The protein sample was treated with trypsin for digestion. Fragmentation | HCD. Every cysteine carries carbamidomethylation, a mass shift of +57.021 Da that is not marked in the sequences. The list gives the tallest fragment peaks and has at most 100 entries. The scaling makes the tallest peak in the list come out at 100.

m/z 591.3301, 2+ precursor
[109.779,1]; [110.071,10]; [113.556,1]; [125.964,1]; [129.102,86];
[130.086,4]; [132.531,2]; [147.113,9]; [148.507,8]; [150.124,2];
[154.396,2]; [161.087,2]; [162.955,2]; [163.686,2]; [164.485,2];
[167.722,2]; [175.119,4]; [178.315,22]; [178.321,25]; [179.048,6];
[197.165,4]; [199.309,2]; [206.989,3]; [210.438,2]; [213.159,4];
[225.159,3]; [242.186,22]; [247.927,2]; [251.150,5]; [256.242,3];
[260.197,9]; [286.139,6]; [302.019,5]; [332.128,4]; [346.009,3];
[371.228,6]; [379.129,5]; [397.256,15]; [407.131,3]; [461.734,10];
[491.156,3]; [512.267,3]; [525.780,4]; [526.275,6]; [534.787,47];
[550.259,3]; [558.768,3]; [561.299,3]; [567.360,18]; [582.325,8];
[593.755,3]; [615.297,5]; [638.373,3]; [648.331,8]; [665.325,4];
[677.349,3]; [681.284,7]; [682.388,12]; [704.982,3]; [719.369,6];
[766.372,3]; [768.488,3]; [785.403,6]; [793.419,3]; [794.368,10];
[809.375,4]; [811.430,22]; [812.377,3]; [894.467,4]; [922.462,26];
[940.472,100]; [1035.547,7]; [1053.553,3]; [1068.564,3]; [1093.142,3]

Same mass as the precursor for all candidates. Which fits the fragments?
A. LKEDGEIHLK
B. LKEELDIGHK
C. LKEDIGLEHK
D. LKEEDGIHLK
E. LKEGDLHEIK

Selected: D, LKEEDGIHLK. b and y ions that find a matching peak: 13 for A, 9 for B, 8 for C, 16 for D and 12 for E.

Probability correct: 99%
Peak annotations: 110.071 Imm-H | 129.102 y1-H2O | 130.086 y1-NH3 | 147.113 y1 | 225.159 b2-NH3 | 242.186 b2 | 251.150 internal IH | 260.197 y2 | 286.139 internal DGI | 371.228 b3 | 397.256 y3 | 461.734 b8 2+ | 525.780 y9-H2O 2+ | 526.275 y9-NH3 2+ | 534.787 y9 2+ | 567.360 y5 | 582.325 parent-H2O 2+ | 615.297 b5 | 682.388 y6 | 785.403 b7 | 793.419 y7-H2O | 811.430 y7 | 894.467 a8 | 922.462 b8 | 940.472 y8 | 1035.547 b9 | 1068.564 y9